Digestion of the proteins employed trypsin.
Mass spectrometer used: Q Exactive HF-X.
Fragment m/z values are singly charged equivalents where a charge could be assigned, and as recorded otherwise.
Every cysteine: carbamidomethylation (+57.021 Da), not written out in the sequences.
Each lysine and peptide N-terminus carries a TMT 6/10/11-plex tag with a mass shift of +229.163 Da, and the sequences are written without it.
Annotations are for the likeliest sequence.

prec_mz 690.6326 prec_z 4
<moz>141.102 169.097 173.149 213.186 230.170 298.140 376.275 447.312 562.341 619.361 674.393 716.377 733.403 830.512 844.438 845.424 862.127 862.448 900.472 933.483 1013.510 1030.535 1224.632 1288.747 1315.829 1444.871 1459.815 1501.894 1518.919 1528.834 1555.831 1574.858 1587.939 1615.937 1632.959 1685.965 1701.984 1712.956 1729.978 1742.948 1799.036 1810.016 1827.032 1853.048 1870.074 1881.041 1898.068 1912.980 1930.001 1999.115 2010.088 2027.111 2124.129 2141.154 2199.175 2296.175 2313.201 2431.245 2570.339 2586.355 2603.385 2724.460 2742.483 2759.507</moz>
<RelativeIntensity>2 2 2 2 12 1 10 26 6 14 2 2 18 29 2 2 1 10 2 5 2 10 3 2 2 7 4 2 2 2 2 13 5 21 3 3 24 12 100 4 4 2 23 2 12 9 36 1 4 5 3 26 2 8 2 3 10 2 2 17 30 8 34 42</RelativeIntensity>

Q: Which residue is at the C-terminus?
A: That is lysine (K).

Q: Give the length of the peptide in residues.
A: 19 residues in total.

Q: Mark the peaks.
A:
y1 +K	376.275
y2 +A	447.312
y3 +D	562.341
y4 +G	619.361
y5 +N	733.403
y6 +E	862.448
y7 +A	933.483
y8 +P	1030.535
y15	1930.001
b4	830.512
b7 +AGK	1315.829
b8 +E	1444.871
b9 +G	1501.894
b10 +N	1615.937
b11 +N	1729.978
b12 +P	1827.032
b13 +A	1898.068
b14 +E	2027.111
b15 +N	2141.154
b17 +GD	2313.201
y5-NH3	716.377
y6-H2O	844.438
y6-NH3	845.424
y8-NH3	1013.510
y15-NH3	1912.980
b11-NH3	1712.956
b12-NH3	1810.016
b13-NH3	1881.041
b14-NH3	2010.088
b15-NH3	2124.129
b17-NH3	2296.175
a10	1587.939
a11	1701.984
a12	1799.036
a13	1870.074
a14	1999.115
p	2759.507
PA-CO internal	141.102
PA internal	169.097
PAE internal	298.140
cleaved tag	230.170

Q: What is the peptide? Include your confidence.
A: GKADAGKEGNNPAENGDAK
Confidence: confident, 99%

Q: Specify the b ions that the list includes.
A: b4, b7, b8, b9, b10, b11, b12, b13, b14, b15 and b17.

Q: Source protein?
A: Non-histone chromosomal protein HMG-17 (HMGN2, P05204), residues 58 to 76.

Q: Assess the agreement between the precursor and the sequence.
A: Referenced to the computed m/z of 690.6328, the error is -0.3 ppm.

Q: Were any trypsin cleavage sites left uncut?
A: It contains 2, located after K2 and K7.